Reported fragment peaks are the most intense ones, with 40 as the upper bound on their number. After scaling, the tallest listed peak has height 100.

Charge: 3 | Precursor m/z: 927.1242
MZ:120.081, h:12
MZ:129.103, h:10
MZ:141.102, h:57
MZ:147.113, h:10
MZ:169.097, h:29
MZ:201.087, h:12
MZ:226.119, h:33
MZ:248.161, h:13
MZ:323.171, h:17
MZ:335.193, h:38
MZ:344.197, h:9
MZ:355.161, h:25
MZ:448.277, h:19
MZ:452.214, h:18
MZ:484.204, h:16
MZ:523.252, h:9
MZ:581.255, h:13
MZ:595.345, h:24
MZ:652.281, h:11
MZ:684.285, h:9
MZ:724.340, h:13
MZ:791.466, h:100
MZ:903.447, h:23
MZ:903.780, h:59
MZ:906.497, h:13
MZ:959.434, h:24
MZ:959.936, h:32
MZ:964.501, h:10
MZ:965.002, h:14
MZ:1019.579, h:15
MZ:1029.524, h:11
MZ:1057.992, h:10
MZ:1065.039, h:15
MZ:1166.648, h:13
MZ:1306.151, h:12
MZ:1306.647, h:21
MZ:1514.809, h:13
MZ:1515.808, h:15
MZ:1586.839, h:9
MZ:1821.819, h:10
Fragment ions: 147.113 y1, 248.161 y2, 335.193 y3, 448.277 y4, 595.345 y5, 791.466 y7, 906.497 y8, 1019.579 y9, 1166.648 y10, 1514.809 y14, 964.501 y19²⁺, 903.447 y26³⁺, 169.097 b2, 523.252 b5, 129.103 y1-H2O, 141.102 a2, 201.087 EA internal, 226.119 PQ internal, 323.171 PPQ internal, 344.197 PVF internal, 355.161 PQE internal, 452.214 PPQE internal, 484.204 PQEE internal, 581.255 PPQEE internal, 684.285 PQEEAE internal, 120.081 F immonium, 903.780 y26³⁺ isotope, 965.002 y19²⁺ isotope, 1515.808 y14 isotope
Sequence: APPQEEAEAEAAAGGPHFLDPVFLSTK (99%)
Molecular formula: C125H187N31O41
Monoisotopic mass: 2778.3501 Da
Error: +0.3 ppm
Share of listed intensity explained: 80%
Bond coverage: 14 of 26
Protein: Arrestin domain-containing protein 1 (ARRDC1, Q8N5I2)
Order taken from the database: P3-E5, E6-E8, A9-A13, G14-H17, P21-V22

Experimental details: Sample organism: Homo sapiens. Precursors were fragmented using HCD.